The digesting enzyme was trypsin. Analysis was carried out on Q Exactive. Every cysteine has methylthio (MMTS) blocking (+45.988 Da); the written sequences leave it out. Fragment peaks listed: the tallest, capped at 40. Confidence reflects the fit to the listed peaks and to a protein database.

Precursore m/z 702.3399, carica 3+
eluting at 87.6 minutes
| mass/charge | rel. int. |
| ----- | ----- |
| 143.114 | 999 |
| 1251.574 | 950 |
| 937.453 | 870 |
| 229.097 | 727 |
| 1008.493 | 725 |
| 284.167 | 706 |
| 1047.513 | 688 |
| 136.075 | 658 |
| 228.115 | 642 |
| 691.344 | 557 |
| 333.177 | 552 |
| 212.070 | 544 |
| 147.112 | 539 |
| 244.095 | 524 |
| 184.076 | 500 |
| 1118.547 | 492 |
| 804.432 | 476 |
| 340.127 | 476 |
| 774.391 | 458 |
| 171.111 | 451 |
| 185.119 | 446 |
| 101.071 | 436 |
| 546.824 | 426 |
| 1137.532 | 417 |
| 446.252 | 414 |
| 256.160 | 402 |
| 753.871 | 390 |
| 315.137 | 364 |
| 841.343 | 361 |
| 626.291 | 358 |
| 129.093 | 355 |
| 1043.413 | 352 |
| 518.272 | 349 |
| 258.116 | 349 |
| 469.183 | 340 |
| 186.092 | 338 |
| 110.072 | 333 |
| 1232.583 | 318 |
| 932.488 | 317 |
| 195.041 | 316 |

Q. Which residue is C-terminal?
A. Lysine [K].

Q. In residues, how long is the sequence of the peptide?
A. Number of residues: 18.

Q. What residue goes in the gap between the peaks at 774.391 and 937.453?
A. Difference 163.062, in line with tyrosine (Y) (residue mass 163.063).

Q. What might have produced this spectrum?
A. NNQEIAAINEAYQQAYHK 99%

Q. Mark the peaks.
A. 101.07 = imm Q, 110.07 = imm H, 136.08 = imm Y, 147.11 = y1, 229.10 = b2, 244.10 = internal NE, 340.13 = b3-NH3, 518.27 = y4, 626.29 = y10++, 753.87 = y13++, 774.39 = y6, 937.45 = y7, 1008.49 = y8, 1137.53 = y9, 1251.57 = y10
Probably co-isolated: GLNADQLNMLGEK [z=2] - 171.11 = b2, 333.18 = y3, 691.34 = y6, 804.43 = y7, 932.49 = y8, 1047.51 = y9, 1118.55 = y10